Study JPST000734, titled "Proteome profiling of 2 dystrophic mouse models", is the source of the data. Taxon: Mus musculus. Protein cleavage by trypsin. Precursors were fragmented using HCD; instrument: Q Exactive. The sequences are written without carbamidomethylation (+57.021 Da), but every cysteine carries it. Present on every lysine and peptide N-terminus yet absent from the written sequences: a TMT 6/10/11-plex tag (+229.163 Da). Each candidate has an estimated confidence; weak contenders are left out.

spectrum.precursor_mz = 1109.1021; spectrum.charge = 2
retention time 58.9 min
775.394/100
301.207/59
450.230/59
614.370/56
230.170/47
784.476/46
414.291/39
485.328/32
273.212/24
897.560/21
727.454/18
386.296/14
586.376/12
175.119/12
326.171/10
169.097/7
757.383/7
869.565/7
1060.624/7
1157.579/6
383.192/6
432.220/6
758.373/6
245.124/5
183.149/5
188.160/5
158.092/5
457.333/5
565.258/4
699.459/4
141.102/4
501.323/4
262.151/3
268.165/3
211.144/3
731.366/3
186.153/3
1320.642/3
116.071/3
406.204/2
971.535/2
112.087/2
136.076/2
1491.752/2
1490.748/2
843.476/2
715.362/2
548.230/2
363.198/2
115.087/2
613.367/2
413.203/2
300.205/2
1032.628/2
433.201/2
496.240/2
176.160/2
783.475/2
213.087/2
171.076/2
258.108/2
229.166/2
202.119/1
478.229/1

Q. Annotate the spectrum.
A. y(1) +R at 175.12, y(2) +S at 262.15, y(3) +T at 363.20, y(4) +S at 450.23, y(5) +D at 565.26, y(7) +PL at 775.39, y(11) at 1157.58, y(12) +Y at 1320.64, y(14) +GI at 1490.75, b(1) +A at 301.21, b(2) +I at 414.29, b(3) +A at 485.33, b(4) +E at 614.37, b(5) +L at 727.45, b(6) +G at 784.48, b(7) +I at 897.56, b(8) +Y at 1060.62, y(1)-NH3 at 158.09, y(2)-NH3 at 245.12, y(4)-H2O at 432.22, y(4)-NH3 at 433.20, y(5)-NH3 at 548.23, y(7)-H2O at 757.38, y(7)-NH3 at 758.37, a(1) at 273.21, a(2) at 386.30, a(3) at 457.33, a(4) at 586.38, a(5) at 699.46, a(7) at 869.57, a(8) at 1032.63, int PA-CO at 141.10, int PA at 169.10, int PL-CO at 183.15, int PL at 211.14, int DP at 213.09, int PAV at 268.17, int DPL at 326.17, int PAVD at 383.19, int PLDS at 413.20, imm(R-NH3) at 112.09, imm(Y) at 136.08, whole tag at 230.17, y(14) iso1 at 1491.75

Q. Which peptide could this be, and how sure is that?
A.
  AIAELGIYPAVDPLDSTSR (prob. 0.99)

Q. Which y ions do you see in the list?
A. y1, y2, y3, y4, y5, y7, y11, y12 and y14.

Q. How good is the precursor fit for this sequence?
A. Calculated m/z 1109.1019 implies an error of +0.2 ppm.